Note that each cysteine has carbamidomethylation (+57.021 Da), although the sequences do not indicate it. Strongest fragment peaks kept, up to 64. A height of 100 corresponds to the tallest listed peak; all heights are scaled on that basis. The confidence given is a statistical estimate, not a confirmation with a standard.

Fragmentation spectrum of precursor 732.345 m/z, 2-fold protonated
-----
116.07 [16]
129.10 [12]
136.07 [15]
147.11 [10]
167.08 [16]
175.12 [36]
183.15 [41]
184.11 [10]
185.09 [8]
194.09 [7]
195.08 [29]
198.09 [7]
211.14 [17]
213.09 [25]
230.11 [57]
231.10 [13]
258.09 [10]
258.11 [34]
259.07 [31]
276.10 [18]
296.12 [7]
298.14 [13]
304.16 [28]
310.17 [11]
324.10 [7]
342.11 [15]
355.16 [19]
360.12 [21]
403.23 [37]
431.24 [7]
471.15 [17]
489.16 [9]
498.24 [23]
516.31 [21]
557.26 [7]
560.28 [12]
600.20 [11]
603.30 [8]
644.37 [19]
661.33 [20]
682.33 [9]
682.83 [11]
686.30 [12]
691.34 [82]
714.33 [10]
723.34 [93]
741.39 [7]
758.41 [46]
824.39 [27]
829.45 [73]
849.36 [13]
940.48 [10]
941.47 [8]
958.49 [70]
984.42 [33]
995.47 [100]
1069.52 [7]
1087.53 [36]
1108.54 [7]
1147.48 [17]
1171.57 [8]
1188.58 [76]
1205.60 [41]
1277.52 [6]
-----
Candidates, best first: {"QM[Oxidation]TEEANQIVER": 0.99}
Calculated mass: 1462.6722 Da | Explained intensity: 46% | Bonds covered: 10 of 11 | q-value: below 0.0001 | Stretches of unproven order: Q1-M2
What each peak is: parent-H2O++ at 723.34; y10 at 1188.58; y7 at 829.45; y8 at 958.49; y6 at 758.41; y3 at 403.23; y1 at 175.12; y9 at 1087.53; b2-NH3 at 259.07; y2 at 304.16; internal TE-H2O at 213.09; y4 at 516.31; b3-NH3 at 360.12; y5 at 644.37; b2 at 276.10; internal TE at 231.10; b2-H2O at 258.09; y8-H2O at 940.48; b4-NH3 at 489.16; y8-NH3 at 941.47; y9-H2O at 1069.52; y6-NH3 at 741.39
Looks chimeric with: VSEYCYTEQQR/2 at m/z 731.82, with y3 at 431.24; y4 at 560.28; y5 at 661.33; y6 at 824.39; y7 at 984.42; y8 at 1147.48

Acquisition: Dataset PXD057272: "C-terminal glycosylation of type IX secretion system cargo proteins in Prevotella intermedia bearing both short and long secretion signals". organism=Prevotella intermedia ATCC 25611 = DSM 20706. Sample conditions: strain: ATCC 25611; medium: brain-heart infusion and tryptic soy broth with hemin, vitamin K and cysteine; time: 24 h growth. Digestion protease: trypsin. For these measurements the instrument was Orbitrap Fusion Lumos.